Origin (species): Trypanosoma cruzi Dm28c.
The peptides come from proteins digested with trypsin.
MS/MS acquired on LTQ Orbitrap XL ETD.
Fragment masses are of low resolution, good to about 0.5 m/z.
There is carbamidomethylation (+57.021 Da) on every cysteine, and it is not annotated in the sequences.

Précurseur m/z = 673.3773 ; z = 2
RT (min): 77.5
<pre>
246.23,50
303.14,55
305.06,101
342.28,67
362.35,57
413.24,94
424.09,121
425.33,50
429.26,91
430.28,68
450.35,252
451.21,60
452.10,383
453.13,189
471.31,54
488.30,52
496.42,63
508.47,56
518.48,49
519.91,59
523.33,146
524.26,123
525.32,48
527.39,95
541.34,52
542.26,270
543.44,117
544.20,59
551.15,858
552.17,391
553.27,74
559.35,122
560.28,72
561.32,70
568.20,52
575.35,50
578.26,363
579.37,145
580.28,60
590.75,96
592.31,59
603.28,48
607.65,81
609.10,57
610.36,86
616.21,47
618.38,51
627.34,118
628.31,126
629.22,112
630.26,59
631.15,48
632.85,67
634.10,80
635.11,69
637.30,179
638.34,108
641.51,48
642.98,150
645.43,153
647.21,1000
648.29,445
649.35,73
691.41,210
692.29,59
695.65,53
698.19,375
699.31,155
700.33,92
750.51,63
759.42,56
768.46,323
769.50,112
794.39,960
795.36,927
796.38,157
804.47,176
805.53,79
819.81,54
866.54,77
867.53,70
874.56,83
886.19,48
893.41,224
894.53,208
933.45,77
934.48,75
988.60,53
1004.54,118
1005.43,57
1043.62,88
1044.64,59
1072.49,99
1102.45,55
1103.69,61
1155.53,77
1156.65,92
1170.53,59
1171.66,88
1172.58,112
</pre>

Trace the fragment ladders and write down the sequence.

Precursor: m/z 673.3773; charge: 2+; neutral mass: 1344.740 Da.

The y series goes from the C-terminus, and its starting value is water plus a proton (19.018):
y2 303.14: +284.12 = a gap consistent with F + H, or H + M(+15.99), or K/Q + R
y3 450.35: +147.21 = F
y4 578.26: +127.91 = K/Q
y5 691.41: +113.15 = L/I
y6 804.47: +113.06 = L/I
y7 933.45: +128.98 = E
y8 1004.54: +71.09 = A
MH+ exceeds the last y ion by 341.21, corresponding to residues left unassigned

We read the b series from the N-terminus, starting from a proton (1.007):
b? 342.28: +341.27 = residues left unassigned
b? 413.24: +70.96 = A
b? 542.26: +129.02 = E
b? 768.46: +226.20 = a gap consistent with E + P, or L/I + L/I
b? 1043.62: +275.16 = a gap consistent with C(+57.02) + D, or F + K/Q, or K/Q + M(+15.99)
b? 1171.66: +128.04 = K/Q
Between the last b ion and the whole peptide (MH+ - H2O): 156.08 = R

Combined: [gap 341.27]AELL(K/Q)F(K/Q)R. These steps give only the mass of each gap. L is written for L/I.

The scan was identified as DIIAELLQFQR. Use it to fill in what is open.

Gap 341.27 -> DII (341.195)
Calculated mass 1344.740 Da; observed 1344.740 Da.

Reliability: 99%
Ion assignments: y2 (303.14); b3 (342.28); b4 (413.24); y3 (450.35); y3 isotope (451.21); b5 (542.26); b5 isotope (543.44); y9++ (559.35); y4 (578.26); y4 isotope (579.37); a6 (627.34); b6-H2O (637.30); y5 (691.41); y5 isotope (692.29); b7-H2O (750.51); b7 (768.46); b7 isotope (769.50); y6 (804.47); y6 isotope (805.53); y7 (933.45); y8 (1004.54); y8 isotope (1005.43); b9 (1043.62); b9 isotope (1044.64); b10 (1171.66)